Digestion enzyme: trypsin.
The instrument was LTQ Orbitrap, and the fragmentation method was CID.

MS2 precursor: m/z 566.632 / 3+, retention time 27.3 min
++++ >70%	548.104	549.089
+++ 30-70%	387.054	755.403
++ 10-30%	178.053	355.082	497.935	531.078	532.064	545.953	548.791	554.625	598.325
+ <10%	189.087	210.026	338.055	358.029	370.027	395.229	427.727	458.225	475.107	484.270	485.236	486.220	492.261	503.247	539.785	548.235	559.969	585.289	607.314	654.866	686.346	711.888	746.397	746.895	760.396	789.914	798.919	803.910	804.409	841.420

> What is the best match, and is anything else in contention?
TSSNLVEISENHLVR (99%)

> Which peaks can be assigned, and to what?
427.73 [y(7)++], 484.27 [y(8)++], 548.79 [y(9)++], 598.33 [y(10)++], 654.87 [y(11)++], 711.89 [y(12)++], 755.40 [y(13)++], 798.92 [y(14)++], 189.09 [b(2)], 503.25 [b(5)], 539.79 [y(9)-H2O++], 746.40 [y(13)-H2O++], 746.90 [y(13)-NH3++], 789.91 [y(14)-H2O++], 485.24 [b(5)-H2O], 486.22 [b(5)-NH3], 585.29 [b(6)-NH3]

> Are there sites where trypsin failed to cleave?
No.